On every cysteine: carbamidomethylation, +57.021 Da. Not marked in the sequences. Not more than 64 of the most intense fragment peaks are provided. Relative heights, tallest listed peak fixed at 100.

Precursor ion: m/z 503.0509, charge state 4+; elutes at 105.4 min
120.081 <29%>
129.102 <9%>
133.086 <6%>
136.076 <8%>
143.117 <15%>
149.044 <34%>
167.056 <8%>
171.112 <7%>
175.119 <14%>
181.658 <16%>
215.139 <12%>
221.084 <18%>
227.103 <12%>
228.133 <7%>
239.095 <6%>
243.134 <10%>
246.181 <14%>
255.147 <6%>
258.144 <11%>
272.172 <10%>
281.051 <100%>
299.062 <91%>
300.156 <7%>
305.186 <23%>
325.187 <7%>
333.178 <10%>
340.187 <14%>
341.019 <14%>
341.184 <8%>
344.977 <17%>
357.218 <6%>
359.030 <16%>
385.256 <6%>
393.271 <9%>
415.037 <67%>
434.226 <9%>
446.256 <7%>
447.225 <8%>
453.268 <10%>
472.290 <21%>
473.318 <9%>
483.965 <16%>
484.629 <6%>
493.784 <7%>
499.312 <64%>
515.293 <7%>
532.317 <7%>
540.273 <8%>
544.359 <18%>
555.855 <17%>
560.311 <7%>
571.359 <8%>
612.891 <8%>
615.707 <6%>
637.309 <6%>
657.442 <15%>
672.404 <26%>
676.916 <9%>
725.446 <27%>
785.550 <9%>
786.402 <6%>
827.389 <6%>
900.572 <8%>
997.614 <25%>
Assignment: FGLELPELLPDKLAGIKR (0.99)
Share of listed intensity explained: 33%
Bonds covered: 12 of 17
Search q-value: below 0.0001
Source protein: Multifunctional 2-oxoglutarate metabolism enzyme (kgd, P9WIS5)
Position in protein: 1184-1201
Organism: Mycobacterium tuberculosis
Ions assigned:
120.081 <29%> = imm F
129.102 <9%> = ?
133.086 <6%> = ?
136.076 <8%> = ?
143.117 <15%> = ?
149.044 <34%> = ?
167.056 <8%> = ?
171.112 <7%> = ?
175.119 <14%> = y_1
181.658 <16%> = ?
215.139 <12%> = ?
221.084 <18%> = ?
227.103 <12%> = ?
228.133 <7%> = ?
239.095 <6%> = ?
243.134 <10%> = ?
246.181 <14%> = ?
255.147 <6%> = ?
258.144 <11%> = ?
272.172 <10%> = ?
281.051 <100%> = ?
299.062 <91%> = ?
300.156 <7%> = int(GLE)
305.186 <23%> = ?
325.187 <7%> = ?
333.178 <10%> = ?
340.187 <14%> = int(ELP)
341.019 <14%> = ?
341.184 <8%> = int(PDK)
344.977 <17%> = ?
357.218 <6%> = ?
359.030 <16%> = ?
385.256 <6%> = ?
393.271 <9%> = y_7^2+
415.037 <67%> = ?
434.226 <9%> = ?
446.256 <7%> = ?
447.225 <8%> = b_4
453.268 <10%> = int(LELP)
472.290 <21%> = ?
473.318 <9%> = y_4
483.965 <16%> = y_13^3+
484.629 <6%> = ?
493.784 <7%> = ?
499.312 <64%> = y_9^2+
515.293 <7%> = ?
532.317 <7%> = a_5
540.273 <8%> = ?
544.359 <18%> = y_5
555.855 <17%> = y_10^2+
560.311 <7%> = b_5
571.359 <8%> = ?
612.891 <8%> = ?
615.707 <6%> = ?
637.309 <6%> = ?
657.442 <15%> = y_6
672.404 <26%> = ?
676.916 <9%> = y_12^2+
725.446 <27%> = y_13^2+
785.550 <9%> = y_7
786.402 <6%> = b_7
827.389 <6%> = ?
900.572 <8%> = y_8
997.614 <25%> = y_9

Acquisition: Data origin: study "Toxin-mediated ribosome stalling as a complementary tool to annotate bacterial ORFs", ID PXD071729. The sample material stems from Mycobacterium tuberculosis H37Rv. Cleaved with trypsin. Data were collected on Orbitrap Eclipse.